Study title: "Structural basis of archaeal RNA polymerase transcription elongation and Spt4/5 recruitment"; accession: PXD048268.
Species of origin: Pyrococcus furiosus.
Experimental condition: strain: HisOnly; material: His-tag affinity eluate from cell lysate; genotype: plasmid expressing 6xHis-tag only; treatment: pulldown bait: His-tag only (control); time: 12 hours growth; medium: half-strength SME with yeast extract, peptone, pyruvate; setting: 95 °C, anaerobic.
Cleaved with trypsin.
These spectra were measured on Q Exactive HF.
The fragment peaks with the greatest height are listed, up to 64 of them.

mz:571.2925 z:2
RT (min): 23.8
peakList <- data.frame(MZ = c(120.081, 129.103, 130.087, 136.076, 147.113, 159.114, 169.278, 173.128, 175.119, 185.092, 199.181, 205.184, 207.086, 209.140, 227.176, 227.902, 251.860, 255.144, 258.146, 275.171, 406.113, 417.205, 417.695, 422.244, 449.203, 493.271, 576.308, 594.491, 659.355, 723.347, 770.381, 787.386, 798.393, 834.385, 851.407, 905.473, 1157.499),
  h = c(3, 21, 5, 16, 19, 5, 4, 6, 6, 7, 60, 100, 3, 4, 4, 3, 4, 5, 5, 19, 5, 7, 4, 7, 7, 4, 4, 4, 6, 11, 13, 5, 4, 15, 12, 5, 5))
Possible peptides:
- LIQM(ox)M(ox)AFGAK	99%
Mods: oxidation on M4 and oxidation on M5 | Chemical formula: C50H84N12O14S2 | Error: +2.9 ppm | Matched intensity: 41% | Bonds covered: 5 of 9 | Taxon: Pyrococcus furiosus | Measured neutral mass: 1140.570 Da | Order not fixed by the main ion series: Q3-M5, G8-A9
Interpreted peaks: 147.11: y1, 275.17: y3, 422.24: y4, 493.27: y5, 227.18: b2, 129.10: y1-18, 130.09: y1-17, 258.15: y3-17, 723.35: y7-64, 851.41: y8-64, 199.18: a2, 120.08: F immonium